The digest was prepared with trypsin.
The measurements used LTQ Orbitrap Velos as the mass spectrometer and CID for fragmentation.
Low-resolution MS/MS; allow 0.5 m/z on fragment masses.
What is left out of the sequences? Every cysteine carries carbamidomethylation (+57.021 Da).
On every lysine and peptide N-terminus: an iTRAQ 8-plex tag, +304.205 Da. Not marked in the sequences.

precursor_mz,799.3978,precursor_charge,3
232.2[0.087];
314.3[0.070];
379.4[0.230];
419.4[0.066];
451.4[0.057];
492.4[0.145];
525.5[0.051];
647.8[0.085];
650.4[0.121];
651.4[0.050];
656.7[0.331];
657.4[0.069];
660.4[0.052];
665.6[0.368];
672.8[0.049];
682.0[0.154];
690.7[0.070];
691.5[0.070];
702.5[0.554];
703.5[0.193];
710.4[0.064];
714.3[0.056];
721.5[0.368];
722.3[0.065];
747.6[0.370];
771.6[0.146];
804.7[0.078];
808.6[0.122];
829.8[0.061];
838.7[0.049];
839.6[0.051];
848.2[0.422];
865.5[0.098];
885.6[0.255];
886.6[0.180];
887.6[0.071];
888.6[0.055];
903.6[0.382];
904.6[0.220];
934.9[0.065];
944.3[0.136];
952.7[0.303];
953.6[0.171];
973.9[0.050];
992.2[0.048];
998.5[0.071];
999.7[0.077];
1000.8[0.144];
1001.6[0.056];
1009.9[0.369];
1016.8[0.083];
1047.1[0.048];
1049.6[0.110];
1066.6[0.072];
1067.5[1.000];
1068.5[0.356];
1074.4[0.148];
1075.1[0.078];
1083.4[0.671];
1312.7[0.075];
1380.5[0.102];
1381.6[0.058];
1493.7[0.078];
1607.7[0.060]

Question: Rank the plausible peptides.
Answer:
#1 NCAASGSDPTDLNSPLLFGR - firm

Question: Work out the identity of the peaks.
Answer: y2 (232.2), y3 (379.4), b1 (419.4), y4 (492.4), b3 (650.4), b3 13C (651.4), y12-H2O^2 (656.7), y12^2 (665.6), b11-H2O^2 (682.0), y6 (702.5), y6 13C (703.5), b4 (721.5), b4 13C (722.3), b12^2 (747.6), y7-H2O (771.6), b13^2 (804.7), b5 (808.6), y16^2 (838.7), b14^2 (848.2), b6 (865.5), y8-H2O (885.6), y8 (903.6), y8 13C (904.6), b16-H2O^2 (944.3), b7 (952.7), b7 13C (953.6), y9-NH3 (999.7), b17-H2O^2 (1000.8), b17^2 (1009.9), y9 (1016.8), b8-H2O (1049.6), b8 (1067.5), b8 13C (1068.5), b18-H2O^2 (1074.4), b18^2 (1083.4), b12 (1493.7), b13 (1607.7)